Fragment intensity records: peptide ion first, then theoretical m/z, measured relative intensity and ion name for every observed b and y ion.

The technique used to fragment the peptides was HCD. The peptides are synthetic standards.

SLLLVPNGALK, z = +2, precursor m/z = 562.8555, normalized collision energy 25
(147.113,1) y1
(201.123,39) b2
(260.197,1) y2
(300.179,1) y6++
(314.207,47) b3
(349.713,3) y7++
(388.255,1) y4
(406.255,1) y8++
(427.292,25) b4
(462.797,11) y9++
(502.298,1) y5
(526.360,10) b5
(599.351,100) y6
(698.420,58) y7
(794.477,1) b8
(811.504,52) y8
(865.514,1) b9
(924.588,28) y9
(978.598,1) b10

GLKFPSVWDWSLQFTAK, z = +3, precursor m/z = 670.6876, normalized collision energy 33
(147.113,21) y1
(171.113,6) b2
(218.150,20) y2
(299.208,5) b3
(319.198,29) y3
(446.276,31) b4
(466.266,50) y4
(490.764,5) y8++
(548.277,49) y9++
(594.325,38) y5
(707.409,44) y6
(729.429,46) b7
(794.441,100) y7
(856.428,32) y14++
(915.509,5) b8
(980.520,56) y8
(1030.536,27) b9
(1095.547,45) y9
(1281.626,15) y10

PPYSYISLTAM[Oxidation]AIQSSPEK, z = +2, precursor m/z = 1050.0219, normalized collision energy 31
(147.113,14) y1
(358.176,29) b3
(373.208,100) y3
(445.208,12) b4
(460.240,35) y4
(547.272,39) y5
(608.271,33) b5
(675.331,34) y6
(721.356,52) b6
(788.415,9) y7
(808.388,11) b7
(921.472,13) b8
(1022.519,33) b9
(1077.525,12) y10
(1093.556,12) b10
(1178.572,11) y11
(1240.592,8) b11
(1291.656,10) y12
(1378.688,38) y13
(1424.713,8) b13

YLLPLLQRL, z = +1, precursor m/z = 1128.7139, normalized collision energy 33
(277.155,100) b2
(288.203,30) y2
(390.239,43) b3
(416.262,32) y3
(487.292,71) b4
(529.346,33) y4
(600.376,88) b5
(713.460,40) b6
(739.482,83) y6
(852.567,30) y7
(997.619,77) b8

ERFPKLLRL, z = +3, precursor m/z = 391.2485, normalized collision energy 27
(132.102,1) y1
(201.147,1) y3++
(217.113,2) b3++
(257.689,6) y4++
(265.640,1) b4++
(286.151,18) b2
(288.203,15) y2
(329.687,1) b5++
(370.263,5) y6++
(386.229,12) b6++
(401.287,75) y3
(433.219,61) b3
(442.771,1) b7++
(443.797,2) y7++
(514.371,100) y4
(520.822,1) b8++
(521.848,1) y8++
(530.272,3) b4
(642.466,14) y5
(658.367,24) b5
(739.519,1) y6
(771.451,1) b6

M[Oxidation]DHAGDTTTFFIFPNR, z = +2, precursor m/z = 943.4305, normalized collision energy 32
(175.119,13) y1
(386.215,37) y3
(400.129,39) b3
(471.166,20) b4
(533.283,38) y4
(643.214,14) b6
(646.367,13) y5
(793.436,17) y6
(812.399,45) y14++
(940.504,9) y7
(1041.552,16) y8
(1142.599,20) y9
(1240.494,8) b11
(1243.647,35) y10
(1358.674,14) y11
(1415.695,100) y12
(1486.733,58) y13

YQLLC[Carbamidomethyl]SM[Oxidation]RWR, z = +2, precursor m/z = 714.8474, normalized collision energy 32
(175.119,30) y1
(292.129,100) b2
(361.198,11) y2
(405.213,42) b3
(517.299,4) y3
(518.297,7) b4
(569.286,10) y8++
(1068.496,4) b8
(1137.566,4) y8
(1254.576,4) b9

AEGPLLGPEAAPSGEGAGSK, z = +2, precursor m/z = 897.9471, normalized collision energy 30
(147.113,4) y1
(201.087,3) b2
(234.145,2) y2
(258.108,7) b3
(291.166,9) y3
(355.161,5) b4
(362.203,3) y4
(419.225,18) y5
(468.245,15) b5
(548.267,6) y6
(581.329,20) b6
(605.289,12) y7
(638.351,6) b7
(692.321,5) y8
(735.404,3) b8
(769.396,4) y17++
(789.374,100) y9
(797.907,4) y18++
(860.411,37) y10
(862.429,2) y19++
(931.448,6) y11
(935.483,2) b10
(1006.520,5) b11
(1060.491,1) y12
(1157.543,23) y13
(1214.565,49) y14
(1327.649,10) y15

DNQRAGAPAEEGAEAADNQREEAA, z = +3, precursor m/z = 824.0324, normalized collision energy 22
(161.092,37) y2
(290.135,6) y3
(358.136,2) b3
(405.696,4) b8++
(419.177,5) y4
(441.215,6) b9++
(502.226,4) y9++
(505.736,13) b10++
(514.237,7) b4
(537.744,13) y10++
(570.257,26) b11++
(575.278,23) y5
(585.274,9) b5
(598.768,62) b12++
(602.265,10) y11++
(634.287,76) b13++
(637.784,4) y12++
(642.295,8) b6
(666.295,6) y13++
(698.808,98) b14++
(703.337,11) y6
(713.333,80) b7
(730.816,3) y14++
(734.327,100) b15++
(769.845,56) b16++
(817.380,25) y7
(827.359,18) b17++
(879.382,13) y17++
(881.422,16) b9
(884.380,9) b18++
(932.407,48) y8
(948.409,15) b19++
(1003.444,52) y9
(1010.465,19) b10
(1026.460,26) b20++
(1074.481,33) y10
(1090.981,29) b21++
(1139.508,17) b11
(1155.503,60) b22++
(1191.021,4) b23++
(1196.529,8) b12
(1203.524,13) y11
(1267.566,11) b13
(1396.609,5) b14